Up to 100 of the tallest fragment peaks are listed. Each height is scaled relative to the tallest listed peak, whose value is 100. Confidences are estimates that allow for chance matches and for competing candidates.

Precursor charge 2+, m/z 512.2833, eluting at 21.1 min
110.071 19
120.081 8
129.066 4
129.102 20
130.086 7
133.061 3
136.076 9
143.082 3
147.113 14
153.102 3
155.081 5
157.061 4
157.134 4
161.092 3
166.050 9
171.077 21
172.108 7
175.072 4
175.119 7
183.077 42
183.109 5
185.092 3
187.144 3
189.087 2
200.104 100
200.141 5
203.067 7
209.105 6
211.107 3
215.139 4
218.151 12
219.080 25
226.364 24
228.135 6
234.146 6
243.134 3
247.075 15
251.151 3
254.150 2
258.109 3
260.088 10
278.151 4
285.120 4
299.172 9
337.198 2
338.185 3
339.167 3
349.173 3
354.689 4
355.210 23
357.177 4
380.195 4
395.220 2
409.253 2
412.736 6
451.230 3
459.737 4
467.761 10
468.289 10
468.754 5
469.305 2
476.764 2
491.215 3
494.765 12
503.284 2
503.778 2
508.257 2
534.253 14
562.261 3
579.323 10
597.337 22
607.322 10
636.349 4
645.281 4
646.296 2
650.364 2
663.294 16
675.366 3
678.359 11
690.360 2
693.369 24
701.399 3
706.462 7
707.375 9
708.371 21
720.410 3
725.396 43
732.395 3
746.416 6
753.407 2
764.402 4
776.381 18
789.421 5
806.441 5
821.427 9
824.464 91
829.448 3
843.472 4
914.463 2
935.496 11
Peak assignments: {"y1": 147.113, "y2": 218.151, "y3": 355.210, "y4": 468.289, "y5": 597.337, "y6": 725.396, "y7": 824.464, "y7^2": 412.736, "y8^2": 476.764, "b2": 200.104, "b3": 299.172, "y1-H2O": 129.102, "y1-NH3": 130.086, "y2-H2O": 200.141, "y3-H2O": 337.198, "y3-NH3": 338.185, "y5-H2O": 579.323, "y6-NH3": 708.371, "y6-NH3^2": 354.689, "y8-NH3": 935.496, "y8-H2O^2": 467.761, "b2-NH3": 183.077, "a2": 172.108, "HA internal": 209.105, "EL-CO internal": 215.139, "QV internal": 228.135, "EL internal": 243.134, "LH internal": 251.151, "QE internal": 258.109, "VQE-H2O internal": 339.167, "VQE internal": 357.177, "ELH internal": 380.195, "ELHA internal": 451.230, "Imm-H": 110.071}
Best hit: AQVQELHAK
Estimated confidence: confident, 99%
Modified residues: none; Calculated monoisotopic mass: 1022.5509 Da; Error: +1.1 ppm; Intensity explained: 56%; Cleavages seen: 8 of 8; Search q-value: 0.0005; Protein: Myosin-10 (MYH10, P35580); Location: 1259-1267; Protein's organism: Homo sapiens; Cleavage: one end was not made by the enzyme; Stretches of unproven order: none

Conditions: Source species: Homo sapiens. Sample conditions: strain: MCF7; material: cells; extract: pan-14-3-3 immunoprecipitation. The proteins had been digested by trypsin. Instrument: Orbitrap Exploris 480, HCD.